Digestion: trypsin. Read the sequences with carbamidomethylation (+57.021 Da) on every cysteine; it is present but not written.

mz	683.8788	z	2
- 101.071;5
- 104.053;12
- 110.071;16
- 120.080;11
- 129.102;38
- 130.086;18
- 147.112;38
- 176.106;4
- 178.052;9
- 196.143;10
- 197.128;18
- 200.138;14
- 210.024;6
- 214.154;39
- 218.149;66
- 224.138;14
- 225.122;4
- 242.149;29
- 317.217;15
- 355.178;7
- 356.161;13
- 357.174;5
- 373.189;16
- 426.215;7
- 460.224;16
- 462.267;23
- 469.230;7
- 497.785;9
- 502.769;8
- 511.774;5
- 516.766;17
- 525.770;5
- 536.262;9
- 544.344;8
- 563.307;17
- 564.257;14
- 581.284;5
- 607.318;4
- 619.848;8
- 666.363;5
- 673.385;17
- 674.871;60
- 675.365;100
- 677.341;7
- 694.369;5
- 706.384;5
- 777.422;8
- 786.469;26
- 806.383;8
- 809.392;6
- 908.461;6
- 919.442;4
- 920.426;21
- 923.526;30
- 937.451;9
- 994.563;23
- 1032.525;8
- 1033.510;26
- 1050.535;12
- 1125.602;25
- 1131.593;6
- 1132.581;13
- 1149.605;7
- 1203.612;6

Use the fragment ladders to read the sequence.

With a charge of 2+, the precursor at m/z 683.8788 amounts to 1365.743 Da as a neutral molecule.

Series: y; read from: C-terminus; start: water plus a proton (19.018):
y1 147.112: +128.094 = K
y2 218.149: +71.037 = A
y3 317.217: +99.068 = V
y5 544.344: +227.127 = maybe A + R, or L/I + N, or Q + V; order not shown
y6 673.385: +129.041 = E
y7 786.469: +113.084 = L/I
y8 923.526: +137.057 = H
y9 994.563: +71.037 = A
y10 1125.602: +131.039 = M
From the last y ion up to MH+: 241.15 = maybe L/I + Q; order not shown

Start at 1.007 (a proton) and follow the b series from the N-terminus:
b2 242.149: +241.142 = maybe L/I + Q; order not shown
b3 373.189: +131.040 = M
b5 581.284: +208.095 = maybe A + H; order not shown
b6 694.369: +113.085 = L/I
b8 937.451: +243.082 = maybe D + Q, or E + N, or G + W; order not shown
b9 1050.535: +113.084 = L/I
b10 1149.605: +99.070 = V
From the last b ion to the whole peptide (MH+ - H2O): 199.13 = maybe A + K; order not shown

The complement of y 544.344 lies 114.04 from b 937.451: N

So far the sequence reads [241.142]MAHLENLVAK, with masses in place of the unread parts. L stands for leucine or isoleucine, which have the same mass.

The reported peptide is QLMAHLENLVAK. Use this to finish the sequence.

241.142 Da is QL, whose residues add up to 241.143.
Its calculated mass is 1365.744 Da, and the precursor gives 1365.743.

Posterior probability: 99%
Matched peaks: 101.071 (a(1)), 104.053 (immonium M), 110.071 (immonium H), 129.102 (y(1)-H2O), 130.086 (y(1)-NH3), 147.112 (y(1)), 200.138 (y(2)-H2O), 214.154 (a(2)), 218.149 (y(2)), 224.138 (b(2)-H2O), 225.122 (b(2)-NH3), 242.149 (b(2)), 317.217 (y(3)), 355.178 (b(3)-H2O), 356.161 (b(3)-NH3), 357.174 (int(LEN)), 373.189 (b(3)), 426.215 (b(4)-H2O), 460.224 (b(8)-H2O²⁺), 462.267 (y(8)²⁺), 469.230 (b(8)²⁺), 497.785 (y(9)²⁺), 516.766 (b(9)-H2O²⁺), 525.770 (b(9)²⁺), 544.344 (y(5)), 563.307 (y(10)²⁺), 564.257 (b(5)-NH3), 581.284 (b(5)), 619.848 (y(11)²⁺), 673.385 (y(6)), 674.871 (p-H2O²⁺), 675.365 (p-NH3²⁺), 677.341 (b(6)-NH3), 694.369 (b(6)), 786.469 (y(7)), 806.383 (b(7)-NH3), 919.442 (b(8)-H2O), 920.426 (b(8)-NH3), 923.526 (y(8)), 937.451 (b(8)), 994.563 (y(9)), 1032.525 (b(9)-H2O), 1033.510 (b(9)-NH3), 1050.535 (b(9)), 1125.602 (y(10)), 1131.593 (b(10)-H2O), 1132.581 (b(10)-NH3), 1149.605 (b(10)), 1203.612 (b(11)-NH3)